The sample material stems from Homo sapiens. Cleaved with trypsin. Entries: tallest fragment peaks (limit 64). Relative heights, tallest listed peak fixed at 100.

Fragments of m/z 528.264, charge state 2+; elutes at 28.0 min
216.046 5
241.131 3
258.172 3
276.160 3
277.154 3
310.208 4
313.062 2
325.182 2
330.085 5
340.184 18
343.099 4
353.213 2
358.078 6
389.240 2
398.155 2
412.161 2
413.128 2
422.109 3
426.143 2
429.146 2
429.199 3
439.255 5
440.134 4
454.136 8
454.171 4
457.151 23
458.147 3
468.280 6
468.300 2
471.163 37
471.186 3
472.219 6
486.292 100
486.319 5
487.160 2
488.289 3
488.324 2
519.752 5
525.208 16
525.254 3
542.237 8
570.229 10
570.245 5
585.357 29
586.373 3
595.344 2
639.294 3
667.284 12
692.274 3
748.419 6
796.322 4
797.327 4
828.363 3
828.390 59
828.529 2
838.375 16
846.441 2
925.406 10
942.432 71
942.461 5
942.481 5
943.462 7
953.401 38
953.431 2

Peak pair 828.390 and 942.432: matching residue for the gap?
The two peaks differ by 114.042; this matches asparagine (N), residue mass 114.043.

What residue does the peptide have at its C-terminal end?
Lysine, written K.

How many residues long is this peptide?
8 residues.

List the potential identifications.
LNY[Phospho]VPLEK (prob. 99%)

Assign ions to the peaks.
y(3) (389.24), y(4) (486.29), y(5) (585.36), y(6) (828.39), y(7) (942.43), b(3) (471.16), b(4) (570.23), b(5) (667.28), y(4)-H2O (468.28), y(7)-NH3 (925.41), b(3)-NH3 (454.14), a(4) (542.24), p-NH3²⁺ (519.75), int(NY[Phospho]-CO) (330.09), int(PLE) (340.18), int(NY[Phospho]) (358.08), int(VPLE) (439.26), int(NY[Phospho]V) (457.15)